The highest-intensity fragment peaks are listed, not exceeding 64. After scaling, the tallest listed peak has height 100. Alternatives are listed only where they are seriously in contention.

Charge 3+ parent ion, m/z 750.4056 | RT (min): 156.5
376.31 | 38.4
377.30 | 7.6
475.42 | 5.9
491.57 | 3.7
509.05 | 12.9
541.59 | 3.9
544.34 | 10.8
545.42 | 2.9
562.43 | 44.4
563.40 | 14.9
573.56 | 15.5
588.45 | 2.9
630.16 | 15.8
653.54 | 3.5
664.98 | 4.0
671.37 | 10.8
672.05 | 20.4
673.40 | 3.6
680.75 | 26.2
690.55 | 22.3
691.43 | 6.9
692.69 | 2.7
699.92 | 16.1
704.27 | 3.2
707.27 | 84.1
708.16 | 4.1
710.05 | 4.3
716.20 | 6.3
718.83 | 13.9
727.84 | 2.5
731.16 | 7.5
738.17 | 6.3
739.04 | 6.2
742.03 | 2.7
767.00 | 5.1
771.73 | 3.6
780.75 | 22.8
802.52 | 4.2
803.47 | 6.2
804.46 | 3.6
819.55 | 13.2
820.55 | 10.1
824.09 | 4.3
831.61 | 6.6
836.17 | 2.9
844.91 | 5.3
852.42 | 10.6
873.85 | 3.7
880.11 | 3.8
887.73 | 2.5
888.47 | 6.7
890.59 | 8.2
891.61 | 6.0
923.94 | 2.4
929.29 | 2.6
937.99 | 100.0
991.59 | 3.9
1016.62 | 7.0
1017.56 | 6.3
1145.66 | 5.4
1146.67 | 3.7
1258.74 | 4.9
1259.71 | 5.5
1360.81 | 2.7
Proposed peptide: (+229.16)-NTVC(+57.02)VNVELTAEQWK(+229.16) (prob. 0.99)
Calculated monoisotopic mass: 2248.1927 Da; Share of listed intensity explained: 55%; Cleavages seen: 9 of 14; Source protein: Kinesin-1 heavy chain (KIF5B, P33176); Measured neutral mass: 2248.195 Da; Residues the ladder does not order: N1-V5, N6-V7
Ions assigned: 376.31 y1; 562.43 y2; 690.55 y3; 819.55 y4; 890.59 y5; 991.59 y6; 803.47 b5; 1016.62 b7; 509.05 b7^2; 1145.66 b8; 573.56 b8^2; 1258.74 b9; 630.16 b9^2; 680.75 b10^2; 780.75 b12^2; 802.52 y4-NH3; 671.37 b10-H2O^2; 707.27 b11-H2O^2; 377.30 y1 M+1; 563.40 y2 M+1; 691.43 y3 M+1; 804.46 b5 M+1; 891.61 y5 M+1; 1146.67 b8 M+1

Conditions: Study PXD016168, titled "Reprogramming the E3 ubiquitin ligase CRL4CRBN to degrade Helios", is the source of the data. The sample under study is from Homo sapiens. Sample details: run type: fraction series; strain: Jurkat; material: cells; health: T-cell acute lymphoblastic leukemia cell line; time: 4 hours; tmt channels: vehicle (DMSO) x3, ALV1 1 µM, ALV2 1 µM; fraction: 12. The peptides result from digestion with trypsin. Fragment spectra were generated by CID and measured on Orbitrap Fusion Lumos. Fragments were measured at unit resolution, so match them within 0.5 m/z.